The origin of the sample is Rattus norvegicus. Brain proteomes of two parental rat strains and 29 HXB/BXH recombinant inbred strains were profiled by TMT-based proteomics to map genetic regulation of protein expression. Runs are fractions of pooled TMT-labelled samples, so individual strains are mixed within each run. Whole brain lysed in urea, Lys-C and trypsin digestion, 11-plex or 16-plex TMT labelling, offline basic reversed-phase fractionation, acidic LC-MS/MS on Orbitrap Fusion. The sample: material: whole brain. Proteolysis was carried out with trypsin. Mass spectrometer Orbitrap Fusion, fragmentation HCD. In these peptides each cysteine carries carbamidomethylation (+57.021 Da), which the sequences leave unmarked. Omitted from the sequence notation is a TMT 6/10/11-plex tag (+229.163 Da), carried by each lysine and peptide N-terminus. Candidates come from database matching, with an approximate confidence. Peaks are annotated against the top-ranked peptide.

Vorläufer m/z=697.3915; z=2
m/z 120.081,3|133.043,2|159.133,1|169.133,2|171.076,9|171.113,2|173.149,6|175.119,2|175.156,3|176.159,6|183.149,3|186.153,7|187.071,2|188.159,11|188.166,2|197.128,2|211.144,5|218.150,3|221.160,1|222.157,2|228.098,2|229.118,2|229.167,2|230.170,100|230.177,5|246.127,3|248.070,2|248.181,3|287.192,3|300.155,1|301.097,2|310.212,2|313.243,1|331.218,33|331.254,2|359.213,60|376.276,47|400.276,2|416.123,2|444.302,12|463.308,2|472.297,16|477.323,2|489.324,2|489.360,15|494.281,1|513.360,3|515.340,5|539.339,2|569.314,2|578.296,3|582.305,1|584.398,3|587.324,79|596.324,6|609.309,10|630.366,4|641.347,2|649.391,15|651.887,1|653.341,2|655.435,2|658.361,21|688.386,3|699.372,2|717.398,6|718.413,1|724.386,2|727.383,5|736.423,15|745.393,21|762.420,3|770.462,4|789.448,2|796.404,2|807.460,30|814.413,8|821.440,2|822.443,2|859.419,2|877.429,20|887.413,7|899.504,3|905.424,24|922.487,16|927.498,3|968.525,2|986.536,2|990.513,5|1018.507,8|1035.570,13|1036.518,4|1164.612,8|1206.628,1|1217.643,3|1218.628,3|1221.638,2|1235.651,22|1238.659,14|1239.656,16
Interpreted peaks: Imm-C(cam) 133.043; DA internal 187.071; ID internal 229.118; cleaved tag 230.170; SC internal 248.070; IDA internal 300.155; a1 331.218; b1 359.213; y1 376.276; a2 444.302; b2 472.297; y2 489.360; b3-H2O 569.314; b3 587.324; a4 630.366; y3 649.391; b4 658.361; precursor-H2O++ 688.386; a5 717.398; y4-H2O 718.413; b5-H2O 727.383; y4 736.423; b5 745.393; y5-H2O 789.448; y5 807.460; a6 877.429; b6-H2O 887.413; b6 905.424; y6 922.487; a7 990.513; b7 1018.507; y7 1035.570
Likeliest peptide: EIDASCIK, 90%; alternatively ELDASCIK, 5%
PTMs: only the fixed ones
Elemental formula: C54[13C]8H106N12[15N]2O19S
Matched intensity: 70%
Neutral mass: 1392.768 Da
Stretches of unproven order: none